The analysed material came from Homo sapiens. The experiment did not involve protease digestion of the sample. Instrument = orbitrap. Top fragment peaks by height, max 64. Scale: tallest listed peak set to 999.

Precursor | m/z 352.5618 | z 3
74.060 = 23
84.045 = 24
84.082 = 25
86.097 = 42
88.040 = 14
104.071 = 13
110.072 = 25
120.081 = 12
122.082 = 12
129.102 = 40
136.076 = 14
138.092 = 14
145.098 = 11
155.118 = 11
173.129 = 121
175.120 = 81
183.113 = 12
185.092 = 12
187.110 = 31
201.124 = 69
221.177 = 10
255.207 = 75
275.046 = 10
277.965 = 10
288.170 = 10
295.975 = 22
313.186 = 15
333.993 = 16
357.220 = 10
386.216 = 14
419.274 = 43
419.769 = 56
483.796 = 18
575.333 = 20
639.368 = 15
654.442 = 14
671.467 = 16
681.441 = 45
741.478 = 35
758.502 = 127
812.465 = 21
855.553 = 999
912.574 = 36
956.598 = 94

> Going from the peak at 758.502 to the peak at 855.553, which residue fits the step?
Between the peaks lies a gap of 97.051, matching proline (P), for which the residue mass is 97.053.

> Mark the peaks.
{"immonium T": 74.060, "immonium K-NH3": 84.082, "immonium L/I": 86.097, "a2": 173.129, "y1": 175.120, "b2-H2O": 183.113, "int PS": 185.092, "int SV": 187.110, "b2": 201.124, "y7-H2O++": 419.274, "y7-NH3++": 419.769, "y5-NH3": 654.442, "y5": 671.467, "int PSVIRK": 681.441, "y6-NH3": 741.478, "y6": 758.502, "y7": 855.553, "y8": 956.598}

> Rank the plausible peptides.
VTPSVIRKR 99%

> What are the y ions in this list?
y1, y5, y6, y7 and y8.

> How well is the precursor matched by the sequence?
Error +2.3 ppm vs. calculated m/z 352.5610.

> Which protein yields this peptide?
Tripeptidyl-peptidase 1 (TPP1, O14773), residues 200 to 208.